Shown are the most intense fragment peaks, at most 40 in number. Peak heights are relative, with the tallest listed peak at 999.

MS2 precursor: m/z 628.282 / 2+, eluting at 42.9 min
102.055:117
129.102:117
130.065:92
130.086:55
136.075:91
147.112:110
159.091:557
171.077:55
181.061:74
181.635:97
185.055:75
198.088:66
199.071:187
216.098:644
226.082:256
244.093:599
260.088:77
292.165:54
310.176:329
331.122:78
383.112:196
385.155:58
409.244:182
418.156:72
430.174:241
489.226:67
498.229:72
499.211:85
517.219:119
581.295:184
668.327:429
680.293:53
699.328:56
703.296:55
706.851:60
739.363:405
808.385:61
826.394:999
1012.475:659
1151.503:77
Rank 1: NEWSASGDVYK [confident]
Molecular formula: C55H78N14O20
Theoretical neutral mass: 1254.5517 Da
Cleavages seen: 8 of 10
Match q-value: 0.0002
Measured neutral mass: 1254.549 Da
Stretches of unproven order: N1-E2, G7-D8
Peak assignments: y1 at 147.112; y2 at 310.176; y3 at 409.244; y5 at 581.295; y6 at 668.327; y7 at 739.363; y8 at 826.394; y9 at 1012.475; b2 at 244.093; b3 at 430.174; y1-H2O at 129.102; y1-NH3 at 130.086; y2-H2O at 292.165; y8-H2O at 808.385; y9-NH3++ at 498.229; b2-H2O at 226.082; a2 at 216.098; int(SGD) at 260.088; int(ASGD) at 331.122; Imm-E at 102.055; Imm-Y at 136.075; Imm-W at 159.091

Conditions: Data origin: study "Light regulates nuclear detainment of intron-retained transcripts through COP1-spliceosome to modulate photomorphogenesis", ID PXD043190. The sample was taken from Arabidopsis thaliana. Sample details: genotype: DCS2 overexpression (YFP tag); treatment: immunoprecipitation bait DCS2 (YFP tag). The proteins had been digested by trypsin. The measurements used Orbitrap Fusion as the mass spectrometer and HCD for fragmentation.